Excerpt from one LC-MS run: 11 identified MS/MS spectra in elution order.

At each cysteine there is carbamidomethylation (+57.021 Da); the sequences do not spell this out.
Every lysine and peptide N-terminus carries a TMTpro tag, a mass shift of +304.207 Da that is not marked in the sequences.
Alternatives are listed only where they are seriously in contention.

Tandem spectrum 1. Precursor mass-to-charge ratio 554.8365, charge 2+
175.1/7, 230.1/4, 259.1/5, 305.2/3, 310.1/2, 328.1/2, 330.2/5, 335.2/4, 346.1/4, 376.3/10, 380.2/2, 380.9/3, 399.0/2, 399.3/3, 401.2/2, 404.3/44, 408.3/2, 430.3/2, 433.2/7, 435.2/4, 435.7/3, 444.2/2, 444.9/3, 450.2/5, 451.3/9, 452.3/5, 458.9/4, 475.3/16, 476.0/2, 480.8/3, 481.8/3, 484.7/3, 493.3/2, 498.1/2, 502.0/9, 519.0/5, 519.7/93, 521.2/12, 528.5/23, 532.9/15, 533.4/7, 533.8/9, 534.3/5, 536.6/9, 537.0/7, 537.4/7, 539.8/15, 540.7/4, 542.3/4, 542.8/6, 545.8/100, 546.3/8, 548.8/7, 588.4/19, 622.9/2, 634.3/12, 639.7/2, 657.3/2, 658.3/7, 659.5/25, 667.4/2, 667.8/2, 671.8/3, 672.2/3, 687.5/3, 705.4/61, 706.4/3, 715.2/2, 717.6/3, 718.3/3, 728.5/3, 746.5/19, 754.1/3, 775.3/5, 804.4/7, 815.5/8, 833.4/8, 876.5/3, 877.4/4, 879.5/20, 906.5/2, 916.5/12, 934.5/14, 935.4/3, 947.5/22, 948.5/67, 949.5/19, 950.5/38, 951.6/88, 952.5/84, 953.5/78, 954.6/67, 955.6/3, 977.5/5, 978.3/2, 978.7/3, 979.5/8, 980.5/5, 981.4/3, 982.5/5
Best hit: VALASSTR (prob. 99%)
Modifications: only the fixed ones
Formula: C41[13C]7H86N12[15N]2O15
Precursor mass error: +1.1 ppm
Intensity explained: 31%
Protein: Long-chain-fatty-acid--CoA ligase (KY5_2677c, A0A291Q882)
Organism: Streptomyces formicae
Peak annotations: 175.1: y1, 259.1: y2-NH3, 376.3: a1, 404.3: b1, 433.2: y4-NH3, 450.2: y4, 475.3: b2, 521.2: y5, 545.8: p-H2O++, 588.4: b3, 634.3: y6, 659.5: b4, 705.4: y7, 706.4: y7 isotope, 728.5: b5-H2O, 746.5: b5, 815.5: b6-H2O, 833.4: b6, 916.5: b7-H2O, 934.5: b7, 935.4: b7 isotope

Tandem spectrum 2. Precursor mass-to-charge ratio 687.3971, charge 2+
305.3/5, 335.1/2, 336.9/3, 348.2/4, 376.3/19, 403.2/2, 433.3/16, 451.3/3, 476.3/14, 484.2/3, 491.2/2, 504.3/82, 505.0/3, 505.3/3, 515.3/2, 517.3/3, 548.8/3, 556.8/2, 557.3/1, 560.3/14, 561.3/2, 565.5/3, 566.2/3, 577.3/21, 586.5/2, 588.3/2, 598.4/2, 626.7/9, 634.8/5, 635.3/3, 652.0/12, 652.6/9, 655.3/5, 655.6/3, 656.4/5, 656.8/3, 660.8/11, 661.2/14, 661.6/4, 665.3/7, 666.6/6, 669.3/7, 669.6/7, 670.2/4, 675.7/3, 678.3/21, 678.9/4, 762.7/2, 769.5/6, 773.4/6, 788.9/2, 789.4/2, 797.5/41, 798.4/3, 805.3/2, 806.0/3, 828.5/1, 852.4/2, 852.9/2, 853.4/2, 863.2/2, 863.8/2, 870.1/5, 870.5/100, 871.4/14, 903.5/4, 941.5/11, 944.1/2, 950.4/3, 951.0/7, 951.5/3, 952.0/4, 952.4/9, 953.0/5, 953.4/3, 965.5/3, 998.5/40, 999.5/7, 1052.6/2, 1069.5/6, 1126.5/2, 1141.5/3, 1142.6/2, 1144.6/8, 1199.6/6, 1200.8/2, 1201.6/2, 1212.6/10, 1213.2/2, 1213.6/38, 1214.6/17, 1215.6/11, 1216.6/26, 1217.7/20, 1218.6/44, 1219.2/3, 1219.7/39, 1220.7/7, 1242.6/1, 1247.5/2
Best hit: AGAPPVPGTFR (prob. 99%)
Modifications: only the fixed ones
Formula: C57[13C]7H101N15[15N]2O16
Precursor mass error: +0.6 ppm
Intensity explained: 48%
Protein: Alpha-1,4-glucan:maltose-1-phosphate maltosyltransferase (glgE, A0A291QGE6)
Organism: Streptomyces formicae
Peak annotations: 348.2: a1, 376.3: b1, 433.3: b2, 476.3: a3, 504.3: b3, 560.3: y5-NH3, 561.3: y5-NH3 isotope, 577.3: y5, 678.3: p-H2O++, 769.5: a6, 773.4: y7, 797.5: b6, 798.4: b6 isotope, 852.4: y8-H2O, 870.5: y8, 871.4: y8 isotope, 941.5: y9, 951.5: b8, 998.5: y10, 999.5: y10 isotope, 1052.6: b9, 1199.6: b10, 1200.8: b10 isotope

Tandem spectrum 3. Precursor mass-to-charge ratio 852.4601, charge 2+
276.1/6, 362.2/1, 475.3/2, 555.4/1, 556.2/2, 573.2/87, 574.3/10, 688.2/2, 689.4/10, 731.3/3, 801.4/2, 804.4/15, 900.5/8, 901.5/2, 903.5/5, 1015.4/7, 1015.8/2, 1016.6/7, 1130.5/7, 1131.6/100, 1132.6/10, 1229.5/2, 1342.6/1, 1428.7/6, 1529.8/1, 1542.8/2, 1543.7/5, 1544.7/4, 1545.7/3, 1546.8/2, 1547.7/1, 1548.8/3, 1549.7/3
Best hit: GLVDDVIDPAETR (prob. 99%)
Modifications: only the fixed ones
Formula: C67[13C]7H123N17[15N]2O26
Precursor mass error: -0.3 ppm
Intensity explained: 87%
Protein: Acetyl-coenzyme A carboxyl transferase alpha chain (KY5_5712, A0A291QG11)
Organism: Streptomyces formicae
Peak annotations: 276.1: y2, 362.2: b1, 475.3: b2, 573.2: y5, 688.2: y6, 689.4: b4, 801.4: y7, 804.4: b5, 900.5: y8, 901.5: y8 isotope, 903.5: b6, 1015.4: y9, 1016.6: b7, 1130.5: y10, 1131.6: b8, 1132.6: b8 isotope, 1229.5: y11, 1342.6: y12, 1428.7: b11, 1529.8: b12

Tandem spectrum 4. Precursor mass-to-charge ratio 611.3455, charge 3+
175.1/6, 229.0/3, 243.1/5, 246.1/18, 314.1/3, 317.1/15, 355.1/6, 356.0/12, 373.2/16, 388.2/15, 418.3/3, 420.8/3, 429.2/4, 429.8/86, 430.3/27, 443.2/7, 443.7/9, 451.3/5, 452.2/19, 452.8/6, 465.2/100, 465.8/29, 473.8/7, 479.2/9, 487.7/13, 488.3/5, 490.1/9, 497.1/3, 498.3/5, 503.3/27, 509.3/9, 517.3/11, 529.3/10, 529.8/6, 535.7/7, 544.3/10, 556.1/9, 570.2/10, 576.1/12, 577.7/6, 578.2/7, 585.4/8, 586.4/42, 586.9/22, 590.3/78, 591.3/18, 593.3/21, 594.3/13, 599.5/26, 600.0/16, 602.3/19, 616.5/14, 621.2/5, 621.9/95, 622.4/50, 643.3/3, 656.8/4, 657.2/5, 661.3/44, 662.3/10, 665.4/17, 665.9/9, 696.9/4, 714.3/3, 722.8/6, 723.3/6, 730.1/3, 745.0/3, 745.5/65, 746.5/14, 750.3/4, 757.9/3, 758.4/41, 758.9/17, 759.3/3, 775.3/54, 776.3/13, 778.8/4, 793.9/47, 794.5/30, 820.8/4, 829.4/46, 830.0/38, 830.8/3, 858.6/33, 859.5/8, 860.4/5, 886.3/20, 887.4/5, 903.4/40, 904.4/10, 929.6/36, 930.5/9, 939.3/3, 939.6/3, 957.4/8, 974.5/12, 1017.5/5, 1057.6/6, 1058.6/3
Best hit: LVVELAQNASDAAAR (prob. 99%)
Modifications: only the fixed ones
Formula: C72[13C]7H135N21[15N]2O26
Precursor mass error: +1.2 ppm
Intensity explained: 53%
Protein: Molecular chaperone Hsp90 (KY5_3622c, A0A291QA26)
Organism: Streptomyces formicae
Peak annotations: 175.1: y1, 246.1: y2, 317.1: y3, 388.2: y4, 418.3: b1, 452.2: y9++, 487.7: y10++, 503.3: y5, 517.3: b2, 529.3: b7++, 544.3: y11++, 586.4: b8++, 590.3: y6, 591.3: y6 isotope, 616.5: b3, 621.9: b9++, 643.3: y7-H2O, 661.3: y7, 662.3: y7 isotope, 665.4: b10++, 745.5: b4, 746.5: b4 isotope, 758.4: b12++, 775.3: y8, 776.3: y8 isotope, 793.9: b13++, 829.4: b14++, 858.6: b5, 859.5: b5 isotope, 903.4: y9, 904.4: y9 isotope, 929.6: b6, 930.5: b6 isotope, 957.4: y10-NH3, 974.5: y10

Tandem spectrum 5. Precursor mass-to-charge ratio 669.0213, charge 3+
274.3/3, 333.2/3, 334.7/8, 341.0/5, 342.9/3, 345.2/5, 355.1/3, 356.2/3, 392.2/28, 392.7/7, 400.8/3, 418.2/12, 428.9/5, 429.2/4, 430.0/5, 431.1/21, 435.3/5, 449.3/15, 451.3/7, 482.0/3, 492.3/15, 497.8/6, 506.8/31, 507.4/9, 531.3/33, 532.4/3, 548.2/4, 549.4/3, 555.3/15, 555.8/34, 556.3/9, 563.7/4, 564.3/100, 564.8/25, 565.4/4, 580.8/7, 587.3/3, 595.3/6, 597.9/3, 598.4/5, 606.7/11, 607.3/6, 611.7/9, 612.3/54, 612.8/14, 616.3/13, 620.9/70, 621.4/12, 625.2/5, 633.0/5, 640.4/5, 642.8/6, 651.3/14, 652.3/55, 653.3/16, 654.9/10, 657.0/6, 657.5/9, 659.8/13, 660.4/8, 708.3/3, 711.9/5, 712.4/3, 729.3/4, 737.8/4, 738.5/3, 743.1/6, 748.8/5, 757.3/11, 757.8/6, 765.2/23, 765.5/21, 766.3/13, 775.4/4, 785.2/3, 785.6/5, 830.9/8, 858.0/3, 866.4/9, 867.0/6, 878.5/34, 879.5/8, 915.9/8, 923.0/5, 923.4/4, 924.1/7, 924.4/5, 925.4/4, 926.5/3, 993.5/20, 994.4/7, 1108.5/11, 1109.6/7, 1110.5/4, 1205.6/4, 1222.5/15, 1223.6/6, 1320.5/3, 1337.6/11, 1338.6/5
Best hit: LLHDNDDLLCFAVR (prob. 99%)
Modifications: only the fixed ones
Formula: C82[13C]7H142N22[15N]2O26S
Precursor mass error: -0.1 ppm
Intensity explained: 53%
Protein: Circadian input-output histidine kinase CikA (KY5_2675, A0A291Q895)
Organism: Streptomyces formicae
Peak annotations: 274.3: y2, 334.7: b3++, 345.2: y3, 392.2: b4++, 418.2: b1, 449.3: b5++, 492.3: y4, 506.8: b6++, 531.3: b2, 532.4: b2 isotope, 555.3: y9++ or b7-H2O++, 564.3: b7++, 611.7: y10++ or b8-H2O++, 620.9: b8++, 640.4: a3, 652.3: y5, 653.3: y5 isotope, 737.8: y12++, 757.3: b10++, 765.5: y6 or b4-H2O, 830.9: b11++, 866.4: b12++, 878.5: y7, 879.5: y7 isotope, 915.9: b13++, 993.5: y8, 994.4: y8 isotope, 1108.5: y9, 1222.5: y10, 1337.6: y11, 1338.6: y11 isotope

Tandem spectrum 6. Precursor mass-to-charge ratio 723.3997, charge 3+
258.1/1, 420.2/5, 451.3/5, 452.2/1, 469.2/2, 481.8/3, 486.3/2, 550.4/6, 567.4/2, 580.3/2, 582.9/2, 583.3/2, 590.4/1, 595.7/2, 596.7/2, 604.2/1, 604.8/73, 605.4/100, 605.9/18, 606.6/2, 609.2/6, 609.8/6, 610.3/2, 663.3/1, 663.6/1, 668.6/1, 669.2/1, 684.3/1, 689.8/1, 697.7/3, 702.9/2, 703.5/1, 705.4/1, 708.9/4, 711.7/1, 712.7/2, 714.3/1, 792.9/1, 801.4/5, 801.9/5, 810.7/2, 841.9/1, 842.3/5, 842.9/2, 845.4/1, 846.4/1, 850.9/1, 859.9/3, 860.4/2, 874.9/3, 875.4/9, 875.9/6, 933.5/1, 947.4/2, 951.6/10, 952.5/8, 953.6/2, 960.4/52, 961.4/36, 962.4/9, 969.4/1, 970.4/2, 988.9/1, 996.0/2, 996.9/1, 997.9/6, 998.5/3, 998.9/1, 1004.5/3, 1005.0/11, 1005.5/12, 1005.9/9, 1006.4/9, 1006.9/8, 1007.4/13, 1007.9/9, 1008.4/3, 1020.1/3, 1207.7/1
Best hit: DFFMDTRPGLVVPLTR (prob. 99%)
Modifications: only the fixed ones
Formula: C93[13C]7H159N23[15N]2O26S
Precursor mass error: -0.5 ppm
Intensity explained: 37%
Protein: Uncharacterized protein (KY5_6407c, A0A291QJ05)
Organism: Streptomyces formicae
Peak annotations: 420.2: b1, 469.2: y4-NH3, 604.8: y11++, 609.2: b7++, 801.4: y14++, 875.4: y15++, 951.6: y9, 960.4: b5, 961.4: b5 isotope

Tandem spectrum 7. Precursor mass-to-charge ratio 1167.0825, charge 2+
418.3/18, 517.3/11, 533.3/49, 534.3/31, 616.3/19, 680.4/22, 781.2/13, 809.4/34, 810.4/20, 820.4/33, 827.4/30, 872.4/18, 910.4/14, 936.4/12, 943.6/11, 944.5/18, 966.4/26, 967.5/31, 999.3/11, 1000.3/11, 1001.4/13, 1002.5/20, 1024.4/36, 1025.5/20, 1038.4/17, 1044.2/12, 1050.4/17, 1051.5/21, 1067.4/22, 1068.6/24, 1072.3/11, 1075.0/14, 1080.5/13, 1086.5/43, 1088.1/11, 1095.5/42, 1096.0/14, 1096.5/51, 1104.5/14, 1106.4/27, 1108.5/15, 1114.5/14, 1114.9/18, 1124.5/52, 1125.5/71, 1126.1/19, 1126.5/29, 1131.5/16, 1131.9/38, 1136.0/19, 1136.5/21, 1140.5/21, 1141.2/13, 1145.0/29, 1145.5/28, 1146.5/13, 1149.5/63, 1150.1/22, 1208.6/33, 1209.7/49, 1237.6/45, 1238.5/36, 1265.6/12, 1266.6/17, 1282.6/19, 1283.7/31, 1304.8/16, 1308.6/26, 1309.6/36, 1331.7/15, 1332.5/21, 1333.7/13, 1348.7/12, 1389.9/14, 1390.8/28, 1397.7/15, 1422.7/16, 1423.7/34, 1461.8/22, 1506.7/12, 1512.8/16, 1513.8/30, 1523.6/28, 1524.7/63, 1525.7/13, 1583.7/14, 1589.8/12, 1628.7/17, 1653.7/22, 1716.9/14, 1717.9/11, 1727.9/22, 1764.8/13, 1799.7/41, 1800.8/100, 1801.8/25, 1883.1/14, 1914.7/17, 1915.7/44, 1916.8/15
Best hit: LDFETNALGTFNVCEAAR as its M+1 isotope (prob. 90%)
Modifications: only the fixed ones
Formula: C95[13C]7H159N25[15N]2O33S
Intensity explained: 28%
Peak annotations: 418.3: b1, 533.3: b2, 680.4: b3, 809.4: b4, 810.4: b4 isotope, 910.4: b5, 966.4: y8, 1024.4: b6, 1025.5: b6 isotope, 1067.4: y9, 1095.5: b7, 1106.4: y10-H2O, 1124.5: y10, 1208.6: b8, 1237.6: y11, 1238.5: y11 isotope, 1265.6: b9, 1308.6: y12, 1348.7: b10-H2O, 1422.7: y13, 1506.7: y14-NH3, 1513.8: b11, 1523.6: y14, 1799.7: y16, 1914.7: y17

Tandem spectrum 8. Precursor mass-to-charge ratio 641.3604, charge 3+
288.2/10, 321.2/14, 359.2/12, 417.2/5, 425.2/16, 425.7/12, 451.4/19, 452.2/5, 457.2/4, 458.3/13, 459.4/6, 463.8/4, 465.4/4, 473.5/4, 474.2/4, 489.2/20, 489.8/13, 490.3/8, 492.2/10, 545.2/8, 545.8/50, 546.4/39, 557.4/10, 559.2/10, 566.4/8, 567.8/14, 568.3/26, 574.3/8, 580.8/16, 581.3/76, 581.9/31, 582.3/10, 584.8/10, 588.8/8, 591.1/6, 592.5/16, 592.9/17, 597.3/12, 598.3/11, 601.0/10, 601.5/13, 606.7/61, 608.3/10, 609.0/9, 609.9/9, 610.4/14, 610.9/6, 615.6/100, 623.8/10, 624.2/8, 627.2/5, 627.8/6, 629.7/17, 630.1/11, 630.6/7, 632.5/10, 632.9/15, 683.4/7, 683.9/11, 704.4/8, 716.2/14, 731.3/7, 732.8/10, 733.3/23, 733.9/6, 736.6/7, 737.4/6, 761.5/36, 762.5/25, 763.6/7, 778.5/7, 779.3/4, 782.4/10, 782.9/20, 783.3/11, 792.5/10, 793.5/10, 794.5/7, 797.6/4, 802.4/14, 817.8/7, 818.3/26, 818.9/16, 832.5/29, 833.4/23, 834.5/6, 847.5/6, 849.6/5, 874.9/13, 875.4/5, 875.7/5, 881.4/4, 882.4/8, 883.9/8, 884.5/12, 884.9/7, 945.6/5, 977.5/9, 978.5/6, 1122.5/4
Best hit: GEATDAQIAGFVVALR (prob. 90%)
Modifications: only the fixed ones
Formula: C79[13C]7H141N21[15N]2O26
Precursor mass error: +0.0 ppm
Intensity explained: 24%
Protein: Anthranilate phosphoribosyltransferase (trpD, A0A291Q5S6)
Organism: Streptomyces formicae
Peak annotations: 288.2: y2, 359.2: y3, 458.3: y4, 545.8: b8++, 557.4: y5, 581.3: b9++, 601.0: b10-H2O++, 609.9: b10++, 683.4: b11++, 704.4: y6, 732.8: b12++, 761.5: y7, 778.5: b5, 779.3: b5 isotope, 782.4: b13++, 832.5: y8, 849.6: b6, 945.6: y9, 977.5: b7, 978.5: b7 isotope

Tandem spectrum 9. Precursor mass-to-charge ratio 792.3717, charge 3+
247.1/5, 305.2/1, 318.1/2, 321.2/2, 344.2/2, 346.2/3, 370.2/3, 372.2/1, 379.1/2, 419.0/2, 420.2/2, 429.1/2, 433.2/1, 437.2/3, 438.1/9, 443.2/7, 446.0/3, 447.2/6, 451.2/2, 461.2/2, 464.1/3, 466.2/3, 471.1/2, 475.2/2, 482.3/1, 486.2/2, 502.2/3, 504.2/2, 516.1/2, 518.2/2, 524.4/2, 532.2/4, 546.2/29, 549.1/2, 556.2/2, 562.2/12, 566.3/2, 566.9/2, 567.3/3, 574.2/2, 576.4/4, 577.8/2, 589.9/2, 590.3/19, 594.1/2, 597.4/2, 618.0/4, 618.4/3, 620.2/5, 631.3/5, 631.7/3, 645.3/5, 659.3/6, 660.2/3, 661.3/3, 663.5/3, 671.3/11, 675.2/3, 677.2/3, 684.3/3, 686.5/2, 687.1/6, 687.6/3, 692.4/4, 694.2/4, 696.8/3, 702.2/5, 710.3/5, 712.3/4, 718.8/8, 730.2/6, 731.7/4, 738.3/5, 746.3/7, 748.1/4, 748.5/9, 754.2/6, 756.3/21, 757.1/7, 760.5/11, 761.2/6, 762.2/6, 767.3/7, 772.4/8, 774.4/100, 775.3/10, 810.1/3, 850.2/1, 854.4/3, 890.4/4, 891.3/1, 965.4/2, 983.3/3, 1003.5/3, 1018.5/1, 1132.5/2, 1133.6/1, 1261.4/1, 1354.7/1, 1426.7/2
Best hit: LDDELLEEMESGDESGFR (prob. 90%)
Modifications: only the fixed ones
Formula: C93[13C]7H156N22[15N]2O40S
Precursor mass error: +5.3 ppm
Intensity explained: 6%
Protein: PspA-associated domain-containing protein (KY5_2151c, A0A291Q624)
Organism: Streptomyces formicae
Peak annotations: 466.2: y4, 692.4: y6-H2O, 710.3: y6, 767.3: y7, 854.4: y8, 890.4: b5, 891.3: b5 isotope, 983.3: y9, 1003.5: b6

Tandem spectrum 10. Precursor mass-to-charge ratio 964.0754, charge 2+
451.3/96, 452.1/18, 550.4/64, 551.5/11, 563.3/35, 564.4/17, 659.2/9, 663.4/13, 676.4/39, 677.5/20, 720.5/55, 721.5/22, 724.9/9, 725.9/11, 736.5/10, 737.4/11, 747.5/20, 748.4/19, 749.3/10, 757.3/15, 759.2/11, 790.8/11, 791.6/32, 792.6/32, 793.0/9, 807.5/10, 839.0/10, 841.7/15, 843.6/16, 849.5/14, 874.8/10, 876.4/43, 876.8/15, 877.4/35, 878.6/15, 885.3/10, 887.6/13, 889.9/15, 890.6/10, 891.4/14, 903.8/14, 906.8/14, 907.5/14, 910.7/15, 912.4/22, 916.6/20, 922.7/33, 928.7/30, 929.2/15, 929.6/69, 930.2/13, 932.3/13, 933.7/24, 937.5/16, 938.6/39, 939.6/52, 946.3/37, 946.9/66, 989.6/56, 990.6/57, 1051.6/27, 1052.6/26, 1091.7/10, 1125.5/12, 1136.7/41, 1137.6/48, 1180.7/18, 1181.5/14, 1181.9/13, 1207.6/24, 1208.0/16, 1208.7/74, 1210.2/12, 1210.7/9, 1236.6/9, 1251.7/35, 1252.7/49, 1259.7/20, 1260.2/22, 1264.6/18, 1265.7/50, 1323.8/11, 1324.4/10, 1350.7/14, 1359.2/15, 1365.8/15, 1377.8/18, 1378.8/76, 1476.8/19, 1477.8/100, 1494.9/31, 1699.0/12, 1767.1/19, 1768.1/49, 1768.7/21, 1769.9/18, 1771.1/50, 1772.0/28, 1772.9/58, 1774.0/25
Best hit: EEIAEIFAGIVK (prob. 99%)
Modifications: only the fixed ones
Formula: C77[13C]14H149N15[15N]4O25
Precursor mass error: +2.0 ppm
Intensity explained: 30%
Protein: ATP-dependent zinc metalloprotease FtsH (ftsH, A0A291QCN8)
Organism: Streptomyces formicae
Peak annotations: 451.3: y1, 452.1: y1 isotope, 550.4: y2, 551.5: y2 isotope, 563.3: b2, 564.4: b2 isotope, 663.4: y3, 676.4: b3, 677.5: b3 isotope, 720.5: y4, 721.5: y4 isotope, 747.5: b4, 791.6: y5, 876.4: b5, 938.6: y6, 989.6: b6, 1051.6: y7, 1136.7: b7, 1180.7: y8, 1207.6: b8, 1251.7: y9, 1264.6: b9, 1377.8: b10, 1476.8: b11

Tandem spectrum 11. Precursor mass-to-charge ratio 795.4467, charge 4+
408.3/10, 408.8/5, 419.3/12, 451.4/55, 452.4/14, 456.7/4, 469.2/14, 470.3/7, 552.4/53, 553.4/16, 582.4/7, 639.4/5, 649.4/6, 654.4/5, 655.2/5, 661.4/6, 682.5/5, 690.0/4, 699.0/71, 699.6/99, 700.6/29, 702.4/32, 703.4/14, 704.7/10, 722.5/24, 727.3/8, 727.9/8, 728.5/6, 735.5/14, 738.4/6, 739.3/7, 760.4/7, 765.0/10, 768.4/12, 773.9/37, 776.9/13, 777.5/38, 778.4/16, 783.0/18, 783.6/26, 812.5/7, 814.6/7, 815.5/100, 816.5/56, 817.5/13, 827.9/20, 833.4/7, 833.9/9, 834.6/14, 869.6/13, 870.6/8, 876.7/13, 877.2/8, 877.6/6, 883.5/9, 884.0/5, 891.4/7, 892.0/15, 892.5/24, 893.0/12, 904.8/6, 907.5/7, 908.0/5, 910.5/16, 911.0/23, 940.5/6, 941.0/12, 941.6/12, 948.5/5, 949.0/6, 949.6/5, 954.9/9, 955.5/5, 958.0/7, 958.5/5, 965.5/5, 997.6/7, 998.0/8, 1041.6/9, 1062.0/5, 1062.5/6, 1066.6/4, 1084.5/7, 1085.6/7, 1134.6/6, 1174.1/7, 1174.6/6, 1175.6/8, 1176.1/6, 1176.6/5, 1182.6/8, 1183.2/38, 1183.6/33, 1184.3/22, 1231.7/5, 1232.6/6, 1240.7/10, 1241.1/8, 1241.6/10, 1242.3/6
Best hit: NPADIPWGQLGVDIVIESTGIFTK (prob. 99%)
Modifications: only the fixed ones
Formula: C134[13C]14H234N30[15N]4O42
Precursor mass error: +0.2 ppm
Intensity explained: 44%
Protein: NAD-dependent glyceraldehyde-3-phosphate dehydrogenase (KY5_1871c, A0A291Q5A1)
Organism: Streptomyces formicae
Peak annotations: 419.3: b1, 451.4: y1, 452.4: y1 isotope, 552.4: y2, 553.4: y2 isotope, 699.0: b10++, 699.6: y3, 700.6: y3 isotope, 702.4: b4, 703.4: b4 isotope, 776.9: b12++, 812.5: y4, 815.5: b5, 816.5: b5 isotope, 834.6: b13++, 869.6: y5, 870.6: y5 isotope, 892.0: y14++, 1182.6: y19++, 1240.7: b21++

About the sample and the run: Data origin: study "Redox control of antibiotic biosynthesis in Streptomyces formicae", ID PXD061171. Taxonomy: Streptomyces formicae. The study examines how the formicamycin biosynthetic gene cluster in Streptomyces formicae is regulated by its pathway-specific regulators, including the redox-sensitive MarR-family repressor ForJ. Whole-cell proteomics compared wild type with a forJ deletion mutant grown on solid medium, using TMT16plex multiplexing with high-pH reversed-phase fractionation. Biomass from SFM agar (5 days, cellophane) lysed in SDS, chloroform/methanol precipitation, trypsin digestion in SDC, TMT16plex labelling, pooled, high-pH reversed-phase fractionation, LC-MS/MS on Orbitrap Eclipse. Conditions of this sample: material: whole-cell biomass; medium: SFM agar; time: 5 days growth. Cleavage enzyme: trypsin. Spectra from Orbitrap Eclipse, fragmentation method CID. Fragment tolerance: 0.5 m/z.